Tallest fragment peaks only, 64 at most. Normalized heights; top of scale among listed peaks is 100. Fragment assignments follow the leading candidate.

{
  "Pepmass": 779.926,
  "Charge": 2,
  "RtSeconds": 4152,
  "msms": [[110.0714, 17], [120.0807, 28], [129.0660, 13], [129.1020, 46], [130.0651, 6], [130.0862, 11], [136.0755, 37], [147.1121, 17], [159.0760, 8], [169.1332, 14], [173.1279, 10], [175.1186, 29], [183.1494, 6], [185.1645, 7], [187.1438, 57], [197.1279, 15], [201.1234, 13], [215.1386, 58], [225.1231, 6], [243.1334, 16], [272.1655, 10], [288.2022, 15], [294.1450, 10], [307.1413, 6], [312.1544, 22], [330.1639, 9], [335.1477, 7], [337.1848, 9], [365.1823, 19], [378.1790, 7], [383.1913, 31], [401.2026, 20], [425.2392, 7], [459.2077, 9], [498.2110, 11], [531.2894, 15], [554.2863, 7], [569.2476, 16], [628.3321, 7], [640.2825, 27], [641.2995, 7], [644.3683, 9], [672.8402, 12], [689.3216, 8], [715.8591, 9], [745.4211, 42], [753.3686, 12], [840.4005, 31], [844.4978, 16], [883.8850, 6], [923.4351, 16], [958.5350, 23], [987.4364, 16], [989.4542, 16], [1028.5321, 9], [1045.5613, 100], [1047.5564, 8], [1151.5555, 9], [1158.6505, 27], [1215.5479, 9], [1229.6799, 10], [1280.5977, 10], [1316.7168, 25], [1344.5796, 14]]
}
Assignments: y1 +R = 175.1186, y2 +L = 288.2022, y4 +NE = 531.2894, y5 +I = 644.3683, y6 +T = 745.4211, y7 +V = 844.4978, y8 +N = 958.5350, y9 +S = 1045.5613, y10 +I = 1158.6505, y11 +A = 1229.6799, y12 +S = 1316.7168, b2 +EI = 243.1334, b3 +S = 330.1639, b4 +A = 401.2026, y9-17 = 1028.5321, b2-18 = 225.1231, b3-18 = 312.1544, b4-18 = 383.1913, a2 = 215.1386, internal-SA = 159.0760, internal-IS-28 = 173.1279, internal-IS = 201.1234
Possible peptides: {"EISAISNVTINELR": "99%"}
PTMs: none | Share of listed intensity explained: 46% | Protein: Fork-head domain-containing protein (A0A7M7T6Q7)

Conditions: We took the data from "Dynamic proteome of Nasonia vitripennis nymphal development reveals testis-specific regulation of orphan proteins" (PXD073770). Species of origin: Nasonia vitripennis. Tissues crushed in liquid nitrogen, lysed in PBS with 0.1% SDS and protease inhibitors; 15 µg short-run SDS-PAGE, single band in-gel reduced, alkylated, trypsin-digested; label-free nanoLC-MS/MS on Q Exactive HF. Peptides were generated by digestion with trypsin. Tandem mass spectra were obtained on Q Exactive HF.